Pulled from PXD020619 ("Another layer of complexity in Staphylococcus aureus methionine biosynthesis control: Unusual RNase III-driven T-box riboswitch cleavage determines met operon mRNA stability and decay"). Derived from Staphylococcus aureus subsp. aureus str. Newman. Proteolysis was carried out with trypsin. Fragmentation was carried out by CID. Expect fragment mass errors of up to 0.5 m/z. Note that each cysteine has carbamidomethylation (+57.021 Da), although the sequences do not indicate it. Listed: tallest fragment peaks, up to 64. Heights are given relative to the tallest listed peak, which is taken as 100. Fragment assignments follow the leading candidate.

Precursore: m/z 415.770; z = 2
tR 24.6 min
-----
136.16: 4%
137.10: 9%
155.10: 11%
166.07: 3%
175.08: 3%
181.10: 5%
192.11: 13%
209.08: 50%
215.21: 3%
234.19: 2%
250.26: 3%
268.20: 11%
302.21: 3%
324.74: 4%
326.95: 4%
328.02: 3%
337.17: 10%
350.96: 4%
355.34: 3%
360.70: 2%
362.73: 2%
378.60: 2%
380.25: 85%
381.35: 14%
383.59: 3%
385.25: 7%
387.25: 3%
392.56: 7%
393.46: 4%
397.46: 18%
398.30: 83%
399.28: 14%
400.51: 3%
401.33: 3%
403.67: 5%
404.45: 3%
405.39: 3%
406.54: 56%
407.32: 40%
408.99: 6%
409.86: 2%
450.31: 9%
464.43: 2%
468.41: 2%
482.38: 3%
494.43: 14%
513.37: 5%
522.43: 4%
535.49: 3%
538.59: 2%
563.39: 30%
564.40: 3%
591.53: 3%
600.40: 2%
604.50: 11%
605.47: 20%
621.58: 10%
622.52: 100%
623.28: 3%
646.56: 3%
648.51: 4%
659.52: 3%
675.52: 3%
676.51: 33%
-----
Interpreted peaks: y1 155.10, y2 268.20, y3 381.35, y4 494.43, y5 622.52, y6^2 380.25, b2 209.08, b3 337.17, b4 450.31, b5 563.39, b6 676.51, y1-18 137.10, y2-18 250.26, y5-18 604.50, y5-17 605.47, b2-17 192.11, b6-17 659.52, a2 181.10, a6 648.51, precursor-18^2 406.54, b5 isotope 564.40
Suggested sequence: AHQLIIK[Label:13C(6)15N(2)] (0.99)
Mods: a heavy SILAC label on K7
Elemental formula: C32[13C]6H67N9[15N]2O9
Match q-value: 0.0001
Protein: Oligopeptidase F (NWMN_0870, A0A0H3KBV6)
Location: 100-106
Species: Staphylococcus aureus
Precursor neutral mass: 829.525 Da